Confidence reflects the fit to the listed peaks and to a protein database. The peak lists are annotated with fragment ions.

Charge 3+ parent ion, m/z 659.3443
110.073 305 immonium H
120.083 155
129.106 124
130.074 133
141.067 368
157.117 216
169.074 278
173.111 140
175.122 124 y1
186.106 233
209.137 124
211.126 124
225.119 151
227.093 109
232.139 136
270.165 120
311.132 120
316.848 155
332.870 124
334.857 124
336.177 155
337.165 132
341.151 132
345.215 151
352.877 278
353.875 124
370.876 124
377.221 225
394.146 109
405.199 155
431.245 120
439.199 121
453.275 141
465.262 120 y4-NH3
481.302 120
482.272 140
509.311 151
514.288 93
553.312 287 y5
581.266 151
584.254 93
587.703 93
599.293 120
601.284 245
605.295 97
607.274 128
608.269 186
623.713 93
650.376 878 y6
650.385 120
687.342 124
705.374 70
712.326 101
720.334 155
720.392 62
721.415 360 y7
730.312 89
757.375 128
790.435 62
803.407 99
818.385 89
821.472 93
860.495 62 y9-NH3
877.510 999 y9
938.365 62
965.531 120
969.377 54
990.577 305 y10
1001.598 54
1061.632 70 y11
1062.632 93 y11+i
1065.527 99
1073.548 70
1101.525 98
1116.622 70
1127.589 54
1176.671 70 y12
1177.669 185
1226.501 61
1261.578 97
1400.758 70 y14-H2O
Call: ANESGVELDALGVAPAHVAR
Conf.: 90%
Monoisotopic mass: 1975.0123 Da; Matched intensity: 30%; Backbone bonds with an ion: 8 of 19; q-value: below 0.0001; Residues the ladder does not order: A1-L8, G12-V13, A16-A19

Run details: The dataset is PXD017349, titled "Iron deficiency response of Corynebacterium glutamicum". Organism of origin: Corynebacterium glutamicum ATCC 13032. Conditions of this sample: strain: ATCC 13032; genotype: wild type; material: cells; medium: glucose minimal medium; time: late exponential phase; treatment: regular iron; dose: 36 µM iron. Digestion of the proteins employed trypsin. Acquired on TripleTOF 6600.